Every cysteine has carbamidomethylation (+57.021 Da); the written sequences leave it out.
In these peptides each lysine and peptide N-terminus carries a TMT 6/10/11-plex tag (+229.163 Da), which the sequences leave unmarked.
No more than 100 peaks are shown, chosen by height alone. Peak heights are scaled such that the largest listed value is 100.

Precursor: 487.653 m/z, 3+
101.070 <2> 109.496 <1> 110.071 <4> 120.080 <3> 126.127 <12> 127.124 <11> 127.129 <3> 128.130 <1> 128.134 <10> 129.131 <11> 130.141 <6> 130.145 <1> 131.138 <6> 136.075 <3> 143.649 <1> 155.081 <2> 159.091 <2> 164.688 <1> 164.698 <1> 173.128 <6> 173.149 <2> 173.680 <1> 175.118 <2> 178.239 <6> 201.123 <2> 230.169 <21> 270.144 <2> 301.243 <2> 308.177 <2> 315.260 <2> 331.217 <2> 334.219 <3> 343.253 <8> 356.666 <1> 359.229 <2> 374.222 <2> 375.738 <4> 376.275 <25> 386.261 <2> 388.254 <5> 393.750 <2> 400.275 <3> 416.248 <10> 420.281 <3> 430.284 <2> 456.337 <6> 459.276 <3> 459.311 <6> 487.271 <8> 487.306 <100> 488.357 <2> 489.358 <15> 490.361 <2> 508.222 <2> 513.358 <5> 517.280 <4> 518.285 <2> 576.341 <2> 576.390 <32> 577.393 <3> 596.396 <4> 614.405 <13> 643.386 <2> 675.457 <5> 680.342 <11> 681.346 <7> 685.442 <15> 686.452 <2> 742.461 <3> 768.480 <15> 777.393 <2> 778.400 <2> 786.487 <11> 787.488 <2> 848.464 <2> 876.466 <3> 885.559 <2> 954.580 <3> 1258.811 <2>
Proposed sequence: LIGTATVSLK (0.99)
Modified residues: only the fixed ones; Theoretical neutral mass: 1459.9380 Da; Matched intensity: 52%; Cleavages seen: 9 of 9; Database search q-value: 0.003; Residues the ladder does not order: none
What each peak is:
y1 376.275
y2 489.358
y3 576.390
y4 675.457
b1 343.253
b2 456.337
b3 513.358
b4 614.405
b5 685.442
b6 786.487
b7 885.559
b4-18 596.396
b6-18 768.480
b8-18 954.580
a1 315.260
int TV-28 173.128
int TV 201.123
whole tag 230.169
reporter 126.127
reporter 127.124
reporter 127.129
reporter 128.130
reporter 128.134
reporter 129.131
reporter 130.141
reporter 130.145
reporter 131.138
y2 M+1 490.361
y3 M+1 577.393
b5 M+1 686.452
b6 M+1 787.488

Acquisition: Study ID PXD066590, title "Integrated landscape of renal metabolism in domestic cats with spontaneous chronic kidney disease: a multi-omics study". Taxonomy: Felis catus. Recorded for this sample: material: kidney medulla. Peptides were generated by digestion with trypsin. Instrument = Orbitrap Fusion Lumos.